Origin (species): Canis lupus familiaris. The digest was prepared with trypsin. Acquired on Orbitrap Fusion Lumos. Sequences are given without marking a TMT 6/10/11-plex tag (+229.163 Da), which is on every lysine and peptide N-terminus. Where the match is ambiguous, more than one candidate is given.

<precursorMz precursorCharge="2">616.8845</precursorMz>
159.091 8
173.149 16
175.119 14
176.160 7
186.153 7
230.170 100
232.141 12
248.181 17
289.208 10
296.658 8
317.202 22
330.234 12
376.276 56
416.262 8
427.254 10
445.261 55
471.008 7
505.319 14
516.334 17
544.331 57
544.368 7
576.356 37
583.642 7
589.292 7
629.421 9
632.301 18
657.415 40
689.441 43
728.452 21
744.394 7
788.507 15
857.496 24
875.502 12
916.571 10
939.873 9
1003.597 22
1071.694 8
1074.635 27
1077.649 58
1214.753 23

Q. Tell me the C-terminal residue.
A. Lysine, K.

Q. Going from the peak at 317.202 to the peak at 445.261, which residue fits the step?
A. Subtraction gives 128.059, which matches the residue mass of glutamine (Q) (128.059).

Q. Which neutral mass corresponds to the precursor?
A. The neutral mass is 1231.754 Da, from (m/z − 1.00728) × 2.

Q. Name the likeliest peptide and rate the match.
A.
1. SQVIAEK: high, 99%

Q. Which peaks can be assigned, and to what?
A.
m/z 230.170: whole tag
m/z 289.208: a1
m/z 317.202: b1
m/z 376.276: y1
m/z 427.254: b2-H2O
m/z 445.261: b2
m/z 505.319: y2
m/z 516.334: a3
m/z 544.331: b3
m/z 576.356: y3
m/z 629.421: a4
m/z 657.415: b4
m/z 689.441: y4
m/z 728.452: b5
m/z 788.507: y5
m/z 857.496: b6
m/z 916.571: y6

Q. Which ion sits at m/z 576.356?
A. m/z 576.356 is y3: the last 3 residues (AEK), charge 1+.

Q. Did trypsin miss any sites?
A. No site was missed.

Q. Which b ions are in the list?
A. b1, b2, b3, b4, b5 and b6.

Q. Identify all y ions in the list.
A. y1, y2, y3, y4, y5 and y6.